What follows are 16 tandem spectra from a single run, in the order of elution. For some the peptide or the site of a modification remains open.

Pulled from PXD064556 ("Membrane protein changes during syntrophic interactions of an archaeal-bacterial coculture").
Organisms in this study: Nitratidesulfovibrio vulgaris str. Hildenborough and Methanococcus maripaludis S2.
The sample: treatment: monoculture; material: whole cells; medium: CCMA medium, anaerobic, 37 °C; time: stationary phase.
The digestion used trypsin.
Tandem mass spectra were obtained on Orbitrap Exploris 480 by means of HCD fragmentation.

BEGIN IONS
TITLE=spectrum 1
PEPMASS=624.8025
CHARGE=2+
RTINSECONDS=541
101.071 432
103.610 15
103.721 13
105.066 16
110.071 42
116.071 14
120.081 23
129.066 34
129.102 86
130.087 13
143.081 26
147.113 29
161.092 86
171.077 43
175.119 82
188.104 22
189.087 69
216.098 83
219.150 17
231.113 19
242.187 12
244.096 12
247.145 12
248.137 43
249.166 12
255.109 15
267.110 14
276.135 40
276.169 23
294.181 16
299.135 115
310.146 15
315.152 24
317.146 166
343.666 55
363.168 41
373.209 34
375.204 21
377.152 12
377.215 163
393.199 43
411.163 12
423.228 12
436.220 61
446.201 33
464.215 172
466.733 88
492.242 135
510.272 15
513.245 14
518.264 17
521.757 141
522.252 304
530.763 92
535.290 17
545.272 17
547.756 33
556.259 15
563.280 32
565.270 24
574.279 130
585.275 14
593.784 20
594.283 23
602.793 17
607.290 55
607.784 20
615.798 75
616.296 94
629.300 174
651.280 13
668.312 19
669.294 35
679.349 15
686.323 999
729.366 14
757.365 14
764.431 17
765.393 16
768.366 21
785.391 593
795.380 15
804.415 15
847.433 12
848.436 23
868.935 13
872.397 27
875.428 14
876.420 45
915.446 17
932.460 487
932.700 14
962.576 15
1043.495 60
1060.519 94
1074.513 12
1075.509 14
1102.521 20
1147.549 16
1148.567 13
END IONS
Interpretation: unknown

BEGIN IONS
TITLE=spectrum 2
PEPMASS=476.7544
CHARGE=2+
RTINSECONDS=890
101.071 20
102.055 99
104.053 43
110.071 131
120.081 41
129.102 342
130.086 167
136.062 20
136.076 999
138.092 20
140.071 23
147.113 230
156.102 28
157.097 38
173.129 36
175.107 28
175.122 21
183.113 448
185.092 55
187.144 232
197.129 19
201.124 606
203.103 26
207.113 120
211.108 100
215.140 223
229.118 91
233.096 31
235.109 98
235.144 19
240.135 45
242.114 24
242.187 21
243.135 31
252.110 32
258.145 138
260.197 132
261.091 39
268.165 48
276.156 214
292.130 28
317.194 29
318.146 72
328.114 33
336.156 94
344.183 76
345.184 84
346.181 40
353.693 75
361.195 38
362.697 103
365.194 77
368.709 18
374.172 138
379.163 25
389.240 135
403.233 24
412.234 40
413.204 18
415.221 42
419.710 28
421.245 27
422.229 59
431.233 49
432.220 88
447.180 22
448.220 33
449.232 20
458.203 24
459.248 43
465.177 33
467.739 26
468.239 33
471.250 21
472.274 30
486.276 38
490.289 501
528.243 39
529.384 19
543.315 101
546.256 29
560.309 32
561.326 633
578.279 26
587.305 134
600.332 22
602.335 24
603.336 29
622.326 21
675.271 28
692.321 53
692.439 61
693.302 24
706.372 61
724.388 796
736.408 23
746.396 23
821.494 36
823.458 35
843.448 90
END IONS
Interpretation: EVYATIEK
Match probability: 99%
Annotated peaks:
ion	m/z
y1+	147.113
y2+	276.156
y3+	389.240
y4+	490.289
y5+	561.326
y6+	724.388
y6++	362.697
y7+	823.458
y7++	412.234
b2+	229.118
y1-H2O+	129.102
y1-NH3+	130.086
y2-H2O+	258.145
y4-H2O+	472.274
y5-H2O+	543.315
y6-H2O+	706.372
y6-H2O++	353.693
b2-H2O+	211.108
b3-H2O+	374.172
b5-H2O+	546.256
a1+	102.055
a2+	201.124
parent-NH3++	468.239
int TI-CO	187.144
int TI-H2O	197.129
int YA-CO	207.113
int TI	215.140
int YA	235.109
int IE	243.135
int YAT-H2O	318.146
int YAT	336.156
int TIE	344.183
int ATIE	415.221
immonium Y	136.076

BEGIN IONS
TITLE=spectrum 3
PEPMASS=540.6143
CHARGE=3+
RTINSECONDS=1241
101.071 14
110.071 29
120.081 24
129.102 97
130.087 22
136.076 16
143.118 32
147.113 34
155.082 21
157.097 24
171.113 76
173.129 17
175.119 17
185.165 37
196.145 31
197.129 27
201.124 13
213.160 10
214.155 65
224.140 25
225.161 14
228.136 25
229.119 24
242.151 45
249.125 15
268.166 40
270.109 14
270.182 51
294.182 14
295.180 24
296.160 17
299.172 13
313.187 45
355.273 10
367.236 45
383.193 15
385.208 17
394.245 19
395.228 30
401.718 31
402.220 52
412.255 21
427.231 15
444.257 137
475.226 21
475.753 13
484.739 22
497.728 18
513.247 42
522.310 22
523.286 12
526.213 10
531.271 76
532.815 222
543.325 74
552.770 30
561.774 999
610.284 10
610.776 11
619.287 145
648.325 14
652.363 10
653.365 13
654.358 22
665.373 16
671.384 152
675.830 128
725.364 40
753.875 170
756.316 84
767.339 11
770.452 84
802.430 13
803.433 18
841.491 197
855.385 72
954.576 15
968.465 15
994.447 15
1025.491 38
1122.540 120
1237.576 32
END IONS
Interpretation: no peptide assigned

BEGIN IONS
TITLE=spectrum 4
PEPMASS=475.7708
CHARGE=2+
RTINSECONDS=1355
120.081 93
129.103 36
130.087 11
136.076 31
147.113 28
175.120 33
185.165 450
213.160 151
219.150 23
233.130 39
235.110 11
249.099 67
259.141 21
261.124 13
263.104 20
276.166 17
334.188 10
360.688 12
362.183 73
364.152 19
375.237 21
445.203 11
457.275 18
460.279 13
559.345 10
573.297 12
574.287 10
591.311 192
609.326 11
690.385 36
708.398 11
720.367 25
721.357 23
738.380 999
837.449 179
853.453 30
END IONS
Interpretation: IVFDTVTR
Match probability: 95%
Annotated peaks:
ion	m/z
y1+	175.120
y2+	276.166
y3+	375.237
y5+	591.311
y6+	738.380
y7+	837.449
b2+	213.160
y2-NH3+	259.141
y5-H2O+	573.297
y5-NH3+	574.287
y6-H2O+	720.367
y6-NH3+	721.357
y6-H2O++	360.688
a2+	185.165
int FD-CO	235.110
int FD	263.104
int FDT	364.152
immonium F	120.081

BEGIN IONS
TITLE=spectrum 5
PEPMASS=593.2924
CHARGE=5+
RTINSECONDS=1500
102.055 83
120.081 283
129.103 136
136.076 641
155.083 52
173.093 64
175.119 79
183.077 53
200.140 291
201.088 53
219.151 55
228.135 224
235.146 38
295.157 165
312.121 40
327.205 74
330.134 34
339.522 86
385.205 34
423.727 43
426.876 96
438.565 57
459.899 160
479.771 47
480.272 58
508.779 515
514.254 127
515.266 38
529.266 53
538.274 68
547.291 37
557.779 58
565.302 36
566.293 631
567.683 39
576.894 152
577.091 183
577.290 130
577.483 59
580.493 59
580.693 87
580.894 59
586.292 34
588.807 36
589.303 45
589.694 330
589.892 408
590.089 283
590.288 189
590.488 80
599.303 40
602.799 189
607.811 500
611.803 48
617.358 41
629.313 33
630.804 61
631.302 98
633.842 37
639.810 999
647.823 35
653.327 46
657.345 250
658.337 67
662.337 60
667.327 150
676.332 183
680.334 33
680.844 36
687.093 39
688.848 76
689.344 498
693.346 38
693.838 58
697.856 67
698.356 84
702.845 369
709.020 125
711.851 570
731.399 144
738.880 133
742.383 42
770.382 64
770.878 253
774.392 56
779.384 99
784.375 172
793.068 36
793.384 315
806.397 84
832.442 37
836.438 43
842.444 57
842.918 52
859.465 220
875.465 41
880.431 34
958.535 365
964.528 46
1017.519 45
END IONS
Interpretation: no reliable match

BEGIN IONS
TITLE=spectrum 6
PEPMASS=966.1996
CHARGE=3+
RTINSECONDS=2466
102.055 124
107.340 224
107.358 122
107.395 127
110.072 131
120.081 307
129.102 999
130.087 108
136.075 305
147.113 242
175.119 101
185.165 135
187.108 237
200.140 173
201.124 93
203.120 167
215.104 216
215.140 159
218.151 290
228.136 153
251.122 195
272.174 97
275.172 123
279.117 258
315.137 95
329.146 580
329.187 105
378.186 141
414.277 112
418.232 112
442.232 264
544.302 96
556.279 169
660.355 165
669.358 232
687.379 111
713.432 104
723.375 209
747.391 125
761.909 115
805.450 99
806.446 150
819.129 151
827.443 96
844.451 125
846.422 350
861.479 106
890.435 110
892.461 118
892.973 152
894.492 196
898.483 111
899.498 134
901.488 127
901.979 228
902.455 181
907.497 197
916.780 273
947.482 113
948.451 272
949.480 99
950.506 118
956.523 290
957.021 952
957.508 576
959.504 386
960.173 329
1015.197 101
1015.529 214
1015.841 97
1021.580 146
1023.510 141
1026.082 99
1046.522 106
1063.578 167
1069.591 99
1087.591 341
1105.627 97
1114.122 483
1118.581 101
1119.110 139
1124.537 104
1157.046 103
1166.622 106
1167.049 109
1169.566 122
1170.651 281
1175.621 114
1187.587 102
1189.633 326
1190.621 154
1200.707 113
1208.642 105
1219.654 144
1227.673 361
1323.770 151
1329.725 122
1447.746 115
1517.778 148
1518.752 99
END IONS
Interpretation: DVNINIGEKVSVLNAEIKLADIEAEAK as its M+1 isotope
Match probability: 90%
Annotated peaks:
ion	m/z
y1+	147.113
y2+	218.151
y4+	418.232
y6+	660.355
y8+	846.422
y9+	959.504
y10+	1087.591
y10++	544.302
y11+	1200.707
y12+	1329.725
y17++	907.497
y18++	957.021
y21++	1114.122
y22++	1170.651
y23++	1227.673
y25+++	894.492
b2+	215.104
b3+	329.146
b4+	442.232
b5+	556.279
b6+	669.358
y1-H2O+	129.102
y1-NH3+	130.087
y2-H2O+	200.140
y2-NH3+	201.124
y3-H2O+	329.187
y10-H2O+	1069.591
y15-H2O++	805.450
y17-H2O++	898.483
b22-NH3++	1166.622
a2+	187.108
parent-NH3+++	960.173
immonium E	102.055

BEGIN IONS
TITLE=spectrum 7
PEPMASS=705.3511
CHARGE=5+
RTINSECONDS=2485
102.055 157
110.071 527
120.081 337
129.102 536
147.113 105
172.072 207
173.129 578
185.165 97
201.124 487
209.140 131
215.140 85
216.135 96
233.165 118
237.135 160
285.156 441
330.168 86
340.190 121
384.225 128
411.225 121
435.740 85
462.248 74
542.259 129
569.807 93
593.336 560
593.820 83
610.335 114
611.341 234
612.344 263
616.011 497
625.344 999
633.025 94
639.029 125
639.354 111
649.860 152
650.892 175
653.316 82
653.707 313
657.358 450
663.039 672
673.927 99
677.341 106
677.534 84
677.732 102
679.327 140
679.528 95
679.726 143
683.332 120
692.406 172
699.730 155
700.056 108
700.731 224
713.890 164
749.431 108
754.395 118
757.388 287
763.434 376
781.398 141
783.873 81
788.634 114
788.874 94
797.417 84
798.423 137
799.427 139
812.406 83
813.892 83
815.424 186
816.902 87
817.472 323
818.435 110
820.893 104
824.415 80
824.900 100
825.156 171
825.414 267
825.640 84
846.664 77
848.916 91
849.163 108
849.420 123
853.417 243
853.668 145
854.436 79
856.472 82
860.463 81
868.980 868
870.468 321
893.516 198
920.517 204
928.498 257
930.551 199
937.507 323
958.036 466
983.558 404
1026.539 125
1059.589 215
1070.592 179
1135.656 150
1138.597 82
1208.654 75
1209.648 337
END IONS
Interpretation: unidentified

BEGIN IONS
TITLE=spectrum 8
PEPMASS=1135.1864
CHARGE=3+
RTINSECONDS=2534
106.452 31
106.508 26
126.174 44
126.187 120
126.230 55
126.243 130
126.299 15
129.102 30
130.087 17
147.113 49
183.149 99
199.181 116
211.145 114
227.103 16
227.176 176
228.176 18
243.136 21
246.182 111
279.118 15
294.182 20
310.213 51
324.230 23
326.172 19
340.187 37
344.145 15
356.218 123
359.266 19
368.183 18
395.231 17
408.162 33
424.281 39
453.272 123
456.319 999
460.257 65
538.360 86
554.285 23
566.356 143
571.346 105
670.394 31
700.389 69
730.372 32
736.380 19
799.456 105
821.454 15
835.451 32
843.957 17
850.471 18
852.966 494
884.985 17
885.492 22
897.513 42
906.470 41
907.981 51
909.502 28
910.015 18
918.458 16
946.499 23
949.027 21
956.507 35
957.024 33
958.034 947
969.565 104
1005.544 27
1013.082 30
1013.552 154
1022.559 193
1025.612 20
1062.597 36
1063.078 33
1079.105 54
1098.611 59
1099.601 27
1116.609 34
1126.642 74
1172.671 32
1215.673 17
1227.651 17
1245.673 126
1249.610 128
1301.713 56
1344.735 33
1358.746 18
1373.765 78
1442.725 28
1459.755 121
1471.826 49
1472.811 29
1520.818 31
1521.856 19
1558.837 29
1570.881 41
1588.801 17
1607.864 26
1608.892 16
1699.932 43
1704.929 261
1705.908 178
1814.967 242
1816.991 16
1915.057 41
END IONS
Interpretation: none found
Seems to contain ions of: ILEPLPSFKFEGIVEDPLVK, charge 2, m/z 1135.64; its peaks: y1+ 147.113, b2+ 227.176, y2+ 246.182, b3+ 356.218, y3+ 359.266, b4+ 453.272, y4+ 456.319, b5+ 566.356, y5+ 571.346, y6+ 700.389, y7+ 799.456, b8+ 897.513, y9+ 969.565, y10+ 1098.611, b10+ 1172.671, y11+ 1245.673, b11+ 1301.713, y12+ 1373.765, b13+ 1471.826, b14+ 1570.881, y14+ 1607.864, b15+ 1699.932, y15+ 1704.929, b16+ 1814.967, y17+ 1915.057

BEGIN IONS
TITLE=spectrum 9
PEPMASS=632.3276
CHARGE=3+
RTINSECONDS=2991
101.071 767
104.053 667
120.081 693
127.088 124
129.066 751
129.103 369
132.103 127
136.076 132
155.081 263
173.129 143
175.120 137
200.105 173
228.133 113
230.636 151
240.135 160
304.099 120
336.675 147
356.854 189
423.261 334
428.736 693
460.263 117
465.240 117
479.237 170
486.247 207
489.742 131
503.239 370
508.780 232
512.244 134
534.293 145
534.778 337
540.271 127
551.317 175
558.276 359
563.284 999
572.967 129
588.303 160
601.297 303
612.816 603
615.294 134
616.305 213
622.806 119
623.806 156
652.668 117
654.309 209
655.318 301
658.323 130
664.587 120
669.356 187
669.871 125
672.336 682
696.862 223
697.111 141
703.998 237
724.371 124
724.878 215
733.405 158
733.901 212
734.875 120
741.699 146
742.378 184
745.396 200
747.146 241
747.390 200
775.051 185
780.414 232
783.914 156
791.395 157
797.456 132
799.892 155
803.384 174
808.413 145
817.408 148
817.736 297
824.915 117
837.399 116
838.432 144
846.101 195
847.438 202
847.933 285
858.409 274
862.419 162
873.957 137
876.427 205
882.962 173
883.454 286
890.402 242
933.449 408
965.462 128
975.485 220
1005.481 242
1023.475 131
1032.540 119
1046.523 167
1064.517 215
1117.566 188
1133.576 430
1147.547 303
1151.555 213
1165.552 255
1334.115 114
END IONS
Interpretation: no reliable match

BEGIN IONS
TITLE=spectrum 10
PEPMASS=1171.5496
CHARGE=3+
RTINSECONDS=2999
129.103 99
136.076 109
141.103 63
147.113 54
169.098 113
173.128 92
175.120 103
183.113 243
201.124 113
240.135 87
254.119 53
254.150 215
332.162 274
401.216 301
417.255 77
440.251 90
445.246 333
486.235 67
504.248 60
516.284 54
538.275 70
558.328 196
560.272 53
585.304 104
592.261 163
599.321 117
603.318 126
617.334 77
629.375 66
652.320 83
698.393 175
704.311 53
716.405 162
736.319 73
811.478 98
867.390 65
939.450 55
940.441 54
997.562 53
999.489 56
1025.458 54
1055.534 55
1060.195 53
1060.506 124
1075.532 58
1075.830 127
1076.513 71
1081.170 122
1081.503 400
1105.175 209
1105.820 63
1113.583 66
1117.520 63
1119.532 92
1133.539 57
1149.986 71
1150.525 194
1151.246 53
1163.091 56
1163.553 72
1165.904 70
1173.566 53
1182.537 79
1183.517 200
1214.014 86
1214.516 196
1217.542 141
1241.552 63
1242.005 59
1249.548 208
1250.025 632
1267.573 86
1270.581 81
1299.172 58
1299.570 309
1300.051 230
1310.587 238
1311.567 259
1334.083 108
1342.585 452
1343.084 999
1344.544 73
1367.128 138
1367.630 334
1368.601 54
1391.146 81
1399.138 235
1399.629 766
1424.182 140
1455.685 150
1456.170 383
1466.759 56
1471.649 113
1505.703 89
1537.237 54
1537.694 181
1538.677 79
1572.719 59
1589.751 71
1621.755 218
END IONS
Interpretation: not identified

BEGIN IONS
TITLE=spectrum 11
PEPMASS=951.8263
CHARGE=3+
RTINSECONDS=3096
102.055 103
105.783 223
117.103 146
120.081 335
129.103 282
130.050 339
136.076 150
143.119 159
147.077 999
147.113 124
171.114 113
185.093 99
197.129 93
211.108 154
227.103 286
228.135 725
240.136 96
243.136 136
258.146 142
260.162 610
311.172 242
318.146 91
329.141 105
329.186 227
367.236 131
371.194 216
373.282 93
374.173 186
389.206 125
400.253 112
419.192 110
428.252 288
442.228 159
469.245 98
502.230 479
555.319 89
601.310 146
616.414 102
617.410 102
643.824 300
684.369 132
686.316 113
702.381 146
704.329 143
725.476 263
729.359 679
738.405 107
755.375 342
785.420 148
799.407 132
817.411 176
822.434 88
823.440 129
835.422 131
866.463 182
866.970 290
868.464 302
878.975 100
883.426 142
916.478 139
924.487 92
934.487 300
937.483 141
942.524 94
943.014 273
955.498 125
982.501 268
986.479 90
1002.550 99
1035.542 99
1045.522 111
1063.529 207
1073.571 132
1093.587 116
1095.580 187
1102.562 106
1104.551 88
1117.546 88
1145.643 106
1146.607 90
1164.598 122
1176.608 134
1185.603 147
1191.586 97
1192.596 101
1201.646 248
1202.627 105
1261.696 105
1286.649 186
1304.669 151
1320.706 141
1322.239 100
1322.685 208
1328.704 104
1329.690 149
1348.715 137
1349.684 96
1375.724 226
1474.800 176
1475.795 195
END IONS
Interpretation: VQPEFGAPGVISFTTPASYTTTLVELQ
Match probability: 90%
Annotated peaks:
ion	m/z
y1+	147.077
y2+	260.162
y3+	389.206
y12+	1322.685
b2+	228.135
b7+	729.359
b9+	883.426
b10+	982.501
b11+	1095.580
b13+	1329.690
y1-NH3+	130.050
y2-NH3+	243.136
y3-H2O+	371.194
y12-H2O+	1304.669
b2-NH3+	211.108
b12-H2O+	1164.598
int PGVI	367.236
int PEF	374.173
int PASY	419.192
int QPEF	502.230
immonium E	102.055
immonium F	120.081
immonium Y	136.076

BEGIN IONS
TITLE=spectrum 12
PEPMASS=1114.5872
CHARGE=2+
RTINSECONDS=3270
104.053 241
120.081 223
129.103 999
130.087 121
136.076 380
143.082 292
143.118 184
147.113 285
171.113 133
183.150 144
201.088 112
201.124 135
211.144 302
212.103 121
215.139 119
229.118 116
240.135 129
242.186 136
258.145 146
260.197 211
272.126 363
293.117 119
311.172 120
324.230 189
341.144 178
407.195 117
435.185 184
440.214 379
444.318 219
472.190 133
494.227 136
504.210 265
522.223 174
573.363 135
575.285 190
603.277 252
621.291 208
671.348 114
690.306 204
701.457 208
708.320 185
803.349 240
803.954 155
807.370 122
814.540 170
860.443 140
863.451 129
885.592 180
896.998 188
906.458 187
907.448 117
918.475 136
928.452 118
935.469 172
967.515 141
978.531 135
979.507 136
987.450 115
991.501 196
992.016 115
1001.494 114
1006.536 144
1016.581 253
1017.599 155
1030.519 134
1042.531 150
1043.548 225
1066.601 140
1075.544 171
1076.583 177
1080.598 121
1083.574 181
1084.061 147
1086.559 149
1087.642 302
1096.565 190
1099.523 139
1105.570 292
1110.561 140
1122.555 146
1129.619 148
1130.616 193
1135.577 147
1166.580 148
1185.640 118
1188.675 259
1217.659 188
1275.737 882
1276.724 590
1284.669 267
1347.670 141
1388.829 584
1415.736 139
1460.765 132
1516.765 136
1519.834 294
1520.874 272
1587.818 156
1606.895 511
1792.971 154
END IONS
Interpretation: none found

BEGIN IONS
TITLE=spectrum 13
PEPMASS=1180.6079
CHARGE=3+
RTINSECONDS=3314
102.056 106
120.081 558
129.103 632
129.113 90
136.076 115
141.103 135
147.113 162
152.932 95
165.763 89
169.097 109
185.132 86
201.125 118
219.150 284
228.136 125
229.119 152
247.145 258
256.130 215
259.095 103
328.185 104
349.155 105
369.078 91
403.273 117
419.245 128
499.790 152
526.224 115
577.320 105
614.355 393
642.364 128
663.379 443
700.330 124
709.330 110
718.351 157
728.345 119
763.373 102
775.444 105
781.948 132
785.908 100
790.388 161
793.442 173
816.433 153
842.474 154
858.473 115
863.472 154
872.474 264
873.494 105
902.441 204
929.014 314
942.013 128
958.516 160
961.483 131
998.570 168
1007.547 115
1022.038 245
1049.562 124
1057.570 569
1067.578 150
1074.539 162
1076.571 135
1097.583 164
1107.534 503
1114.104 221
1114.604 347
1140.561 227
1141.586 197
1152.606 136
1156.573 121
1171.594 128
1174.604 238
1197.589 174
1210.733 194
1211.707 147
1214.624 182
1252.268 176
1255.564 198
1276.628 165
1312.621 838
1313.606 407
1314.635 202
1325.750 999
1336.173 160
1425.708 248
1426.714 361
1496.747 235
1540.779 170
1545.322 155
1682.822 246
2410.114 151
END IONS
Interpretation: unassigned

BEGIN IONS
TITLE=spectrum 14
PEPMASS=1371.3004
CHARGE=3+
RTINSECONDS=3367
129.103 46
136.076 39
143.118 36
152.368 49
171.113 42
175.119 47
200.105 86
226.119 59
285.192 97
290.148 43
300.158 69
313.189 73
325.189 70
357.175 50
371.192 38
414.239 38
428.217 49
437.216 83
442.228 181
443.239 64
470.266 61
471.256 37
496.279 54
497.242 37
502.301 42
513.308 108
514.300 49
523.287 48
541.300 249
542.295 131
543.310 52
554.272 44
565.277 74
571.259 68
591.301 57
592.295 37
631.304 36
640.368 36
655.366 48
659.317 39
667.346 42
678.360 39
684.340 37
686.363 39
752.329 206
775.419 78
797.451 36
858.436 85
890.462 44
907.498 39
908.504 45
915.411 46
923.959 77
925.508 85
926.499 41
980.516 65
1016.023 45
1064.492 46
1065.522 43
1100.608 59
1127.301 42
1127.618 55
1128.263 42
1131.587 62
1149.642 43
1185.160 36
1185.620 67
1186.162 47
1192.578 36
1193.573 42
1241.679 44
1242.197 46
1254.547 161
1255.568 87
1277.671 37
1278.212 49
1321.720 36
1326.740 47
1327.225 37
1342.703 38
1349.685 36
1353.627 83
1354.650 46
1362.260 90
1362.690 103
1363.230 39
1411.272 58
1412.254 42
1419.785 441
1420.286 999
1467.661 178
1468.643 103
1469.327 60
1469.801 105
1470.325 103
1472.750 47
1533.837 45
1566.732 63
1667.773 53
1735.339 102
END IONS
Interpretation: none found

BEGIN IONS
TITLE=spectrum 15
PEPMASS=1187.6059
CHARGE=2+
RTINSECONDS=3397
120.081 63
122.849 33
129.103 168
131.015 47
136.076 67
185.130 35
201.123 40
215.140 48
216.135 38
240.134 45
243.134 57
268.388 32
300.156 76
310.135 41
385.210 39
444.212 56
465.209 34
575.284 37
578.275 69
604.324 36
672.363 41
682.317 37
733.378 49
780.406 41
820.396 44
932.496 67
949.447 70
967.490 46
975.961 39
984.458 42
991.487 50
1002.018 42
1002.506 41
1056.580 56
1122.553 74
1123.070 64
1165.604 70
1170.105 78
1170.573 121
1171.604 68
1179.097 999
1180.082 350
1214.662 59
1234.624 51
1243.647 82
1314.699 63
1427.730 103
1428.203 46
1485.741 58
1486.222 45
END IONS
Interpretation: no reliable match

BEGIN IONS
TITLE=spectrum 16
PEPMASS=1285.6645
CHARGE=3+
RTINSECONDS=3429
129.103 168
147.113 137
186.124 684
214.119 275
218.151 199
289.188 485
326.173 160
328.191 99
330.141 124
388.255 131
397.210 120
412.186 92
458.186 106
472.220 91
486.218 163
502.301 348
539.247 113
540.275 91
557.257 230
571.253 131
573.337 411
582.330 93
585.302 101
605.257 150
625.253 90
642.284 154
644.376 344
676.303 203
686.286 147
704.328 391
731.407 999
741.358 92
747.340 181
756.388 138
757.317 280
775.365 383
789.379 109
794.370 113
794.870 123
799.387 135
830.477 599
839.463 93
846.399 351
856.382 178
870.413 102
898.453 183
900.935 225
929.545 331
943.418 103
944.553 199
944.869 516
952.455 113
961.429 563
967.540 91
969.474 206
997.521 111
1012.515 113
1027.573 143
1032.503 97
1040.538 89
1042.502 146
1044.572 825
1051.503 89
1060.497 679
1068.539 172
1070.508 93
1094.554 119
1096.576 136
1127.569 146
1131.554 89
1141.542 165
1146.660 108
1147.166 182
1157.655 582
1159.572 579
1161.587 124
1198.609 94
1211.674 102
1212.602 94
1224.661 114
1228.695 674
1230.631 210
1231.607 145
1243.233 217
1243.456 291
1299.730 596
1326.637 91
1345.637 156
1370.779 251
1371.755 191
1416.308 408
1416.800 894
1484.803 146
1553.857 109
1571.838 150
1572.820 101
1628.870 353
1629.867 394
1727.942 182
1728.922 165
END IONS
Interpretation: not identified